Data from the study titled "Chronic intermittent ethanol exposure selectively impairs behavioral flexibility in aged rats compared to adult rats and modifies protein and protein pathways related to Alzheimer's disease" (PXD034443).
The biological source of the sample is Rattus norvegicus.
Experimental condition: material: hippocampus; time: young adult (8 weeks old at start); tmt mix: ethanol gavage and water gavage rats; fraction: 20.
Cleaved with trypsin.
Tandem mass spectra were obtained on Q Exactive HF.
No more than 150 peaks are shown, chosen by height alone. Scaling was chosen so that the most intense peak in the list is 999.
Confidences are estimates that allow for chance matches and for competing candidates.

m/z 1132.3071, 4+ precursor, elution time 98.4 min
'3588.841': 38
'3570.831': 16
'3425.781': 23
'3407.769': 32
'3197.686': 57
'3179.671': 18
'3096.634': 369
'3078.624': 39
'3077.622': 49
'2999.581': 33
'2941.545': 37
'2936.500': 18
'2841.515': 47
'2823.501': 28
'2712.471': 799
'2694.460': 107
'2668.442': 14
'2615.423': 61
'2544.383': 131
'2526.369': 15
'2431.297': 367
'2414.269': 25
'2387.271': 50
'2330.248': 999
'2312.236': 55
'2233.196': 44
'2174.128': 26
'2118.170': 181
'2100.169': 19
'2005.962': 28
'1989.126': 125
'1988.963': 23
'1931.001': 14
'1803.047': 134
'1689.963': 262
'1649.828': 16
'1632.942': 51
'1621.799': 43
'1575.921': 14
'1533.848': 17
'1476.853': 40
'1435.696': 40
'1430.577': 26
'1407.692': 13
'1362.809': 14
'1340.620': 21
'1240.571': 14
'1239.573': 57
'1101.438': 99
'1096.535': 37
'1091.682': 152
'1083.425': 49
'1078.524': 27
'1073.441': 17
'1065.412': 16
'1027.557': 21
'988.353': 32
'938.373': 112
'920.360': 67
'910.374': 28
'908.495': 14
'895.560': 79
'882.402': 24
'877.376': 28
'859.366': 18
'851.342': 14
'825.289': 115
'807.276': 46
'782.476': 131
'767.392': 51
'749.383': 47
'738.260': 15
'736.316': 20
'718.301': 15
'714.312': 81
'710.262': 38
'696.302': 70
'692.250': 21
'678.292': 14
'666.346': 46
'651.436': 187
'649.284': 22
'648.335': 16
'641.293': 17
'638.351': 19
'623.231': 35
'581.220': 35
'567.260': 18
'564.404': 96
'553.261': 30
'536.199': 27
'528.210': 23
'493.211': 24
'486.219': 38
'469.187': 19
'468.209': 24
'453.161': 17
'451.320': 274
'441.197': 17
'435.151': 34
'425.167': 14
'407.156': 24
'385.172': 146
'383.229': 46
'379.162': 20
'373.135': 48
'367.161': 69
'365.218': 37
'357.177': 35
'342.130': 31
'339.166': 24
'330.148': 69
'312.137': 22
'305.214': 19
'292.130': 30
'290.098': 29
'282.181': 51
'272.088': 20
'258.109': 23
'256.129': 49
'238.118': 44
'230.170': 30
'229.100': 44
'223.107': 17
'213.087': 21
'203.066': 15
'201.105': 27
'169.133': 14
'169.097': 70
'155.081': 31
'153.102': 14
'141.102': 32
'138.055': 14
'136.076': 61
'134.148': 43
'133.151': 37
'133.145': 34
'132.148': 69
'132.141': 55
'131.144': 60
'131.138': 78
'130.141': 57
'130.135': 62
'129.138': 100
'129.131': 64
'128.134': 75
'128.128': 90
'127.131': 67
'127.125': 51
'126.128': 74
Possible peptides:
1) SDSYQEDIYPMTPGTEPALTPDEWLGGVNRDPVLMSLK[TMTpro], almost certain, 99%
Formula: C194[13C]7H310N46[15N]2O66S2 | Mass error: -0.0 ppm | Intensity explained: 84% | Source protein: Coronin (Coro2b, F1LMV9) | Position in protein: 361-398 | Species: Rattus norvegicus | Residues whose order the peaks leave open: S1-D2, P10-M11, G14-T15, R30-D31, P32-V33
Annotated peaks: y1 at 451.320 | y2 at 564.404 | y3 at 651.436 | y4 at 782.476 | y5 at 895.560 | y7 at 1091.682 | y9 at 1362.809 | y10 at 1476.853 | y11 at 1575.921 | y12 at 1632.942 | y13 at 1689.963 | y14 at 1803.047 | y15 at 1989.126 | y16 at 2118.170 | y17 at 2233.196 | y18 at 2330.248 | y19 at 2431.297 | y20 at 2544.383 | y21 at 2615.423 | y22 at 2712.471 | y23 at 2841.515 | y25 at 2999.581 | y26 at 3096.634 | y27 at 3197.686 | y29 at 3425.781 | y30 at 3588.841 | b2 at 203.066 | b3 at 290.098 | b4 at 453.161 | b5 at 581.220 | b6 at 710.262 | b7 at 825.289 | b8 at 938.373 | b9 at 1101.438 | b12 at 1430.577 | y4-NH3++ at 383.229 | y16-H2O at 2100.169 | y18-H2O at 2312.236 | y19-NH3 at 2414.269 | y20-H2O at 2526.369 | y22-H2O at 2694.460 | y23-H2O at 2823.501 | y27-H2O at 3179.671 | y29-H2O at 3407.769 | y30-H2O at 3570.831 | b3-H2O at 272.088 | b4-H2O at 435.151 | b6-H2O at 692.250 | b7-H2O at 807.276 | b8-H2O at 920.360 | b9-H2O at 1083.425 | a4 at 425.167 | a8 at 910.374 | a9 at 1073.441 | PA-CO internal at 141.102 | PG internal at 155.081 | PA internal at 169.097 | PM-CO internal at 201.105 | PD internal at 213.087 | PM internal at 229.100 | TPG-H2O internal at 238.118 | TPG internal at 256.129 | QE internal at 258.109 | PAL internal at 282.181 | YQ internal at 292.130 | PMT-H2O internal at 312.137 | PMT internal at 330.148 | PDE internal at 342.130 | TPGT internal at 357.177 | QED internal at 373.135 | SYQ internal at 379.162 | PGTE internal at 385.172 | QEDI internal at 486.219 | YPMT internal at 493.211 | PDEW internal at 528.210 | YQED internal at 536.199 | PGTEPA internal at 553.261 | PDEWL internal at 641.293 | Y immonium at 136.076 | tag ion at 305.214 | reporter at 126.128 | reporter at 127.125 | reporter at 127.131 | reporter at 128.128 | reporter at 128.134 | reporter at 129.131 | reporter at 129.138 | reporter at 130.135 | reporter at 130.141 | reporter at 131.138 | reporter at 131.144 | reporter at 132.141 | reporter at 132.148 | reporter at 133.145 | reporter at 133.151 | reporter at 134.148